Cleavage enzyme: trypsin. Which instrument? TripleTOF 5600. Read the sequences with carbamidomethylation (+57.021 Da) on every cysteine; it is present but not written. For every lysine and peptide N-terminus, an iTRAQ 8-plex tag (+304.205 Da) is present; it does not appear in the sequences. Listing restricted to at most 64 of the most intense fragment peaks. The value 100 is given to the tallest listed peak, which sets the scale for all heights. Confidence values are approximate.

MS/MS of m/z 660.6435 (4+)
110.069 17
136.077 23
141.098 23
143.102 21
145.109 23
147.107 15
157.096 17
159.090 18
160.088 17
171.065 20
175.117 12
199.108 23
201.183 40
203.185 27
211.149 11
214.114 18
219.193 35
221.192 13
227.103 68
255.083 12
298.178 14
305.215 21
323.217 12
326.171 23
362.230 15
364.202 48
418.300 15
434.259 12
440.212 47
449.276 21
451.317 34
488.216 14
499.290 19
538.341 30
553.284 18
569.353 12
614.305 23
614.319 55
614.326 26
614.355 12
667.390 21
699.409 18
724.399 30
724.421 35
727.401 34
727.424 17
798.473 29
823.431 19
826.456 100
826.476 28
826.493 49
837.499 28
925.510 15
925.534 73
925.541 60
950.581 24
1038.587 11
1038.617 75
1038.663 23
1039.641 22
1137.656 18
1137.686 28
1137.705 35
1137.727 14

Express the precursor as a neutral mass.
2638.545 Da, where the mass equals 4 times (m/z − 1.00728).

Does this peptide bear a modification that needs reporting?
The answer is no.

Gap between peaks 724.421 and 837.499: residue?
Peak-to-peak difference 113.078; matches leucine or isoleucine (L/I), residue mass 113.084.

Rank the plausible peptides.
#1 GHDIVVLVPEVNLLLGESK (confidence 0.99)

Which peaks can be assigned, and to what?
110.07 H immonium
326.17 internal-VPE
362.23 b1
364.20 b4++
440.21 internal-PEVN
451.32 y1
499.29 b2
538.34 y2
569.35 b8++
614.32 b3
667.39 y3
699.41 a4
724.42 y4
727.40 b4
798.47 a5
826.48 b5
837.50 y5
925.54 b6
950.58 y6
1038.62 b7
1137.69 b8